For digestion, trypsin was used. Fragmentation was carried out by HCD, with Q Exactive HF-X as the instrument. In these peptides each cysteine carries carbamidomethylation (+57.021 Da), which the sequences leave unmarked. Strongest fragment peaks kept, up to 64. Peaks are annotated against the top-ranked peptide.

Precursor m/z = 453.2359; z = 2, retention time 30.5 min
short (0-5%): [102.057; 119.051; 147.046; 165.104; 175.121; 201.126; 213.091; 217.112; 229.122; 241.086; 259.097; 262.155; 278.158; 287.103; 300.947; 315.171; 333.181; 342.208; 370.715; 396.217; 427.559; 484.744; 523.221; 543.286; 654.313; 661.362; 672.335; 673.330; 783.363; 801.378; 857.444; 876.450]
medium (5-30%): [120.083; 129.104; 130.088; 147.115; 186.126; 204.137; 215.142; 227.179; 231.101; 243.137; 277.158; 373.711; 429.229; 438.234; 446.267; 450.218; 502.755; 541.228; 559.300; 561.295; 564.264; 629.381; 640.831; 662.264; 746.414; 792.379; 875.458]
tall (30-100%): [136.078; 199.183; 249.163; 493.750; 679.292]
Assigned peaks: [(679.292, "y6"), (199.183, "a2"), (564.264, "y5"), (792.379, "y7"), (227.179, "b2"), (450.218, "y4"), (662.264, "y6-NH3"), (175.121, "y1"), (342.208, "b3"), (287.103, "int(DNG)"), (262.155, "y2")]
Potential peptides:
* LIDNGMSR | 99%
Modifications: none; Calculated mass: 904.4437 Da; Precursor error: +15.0 ppm; Explained intensity: 31%; Bonds covered: 6 of 7; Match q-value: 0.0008; Order taken from the database: G5-M6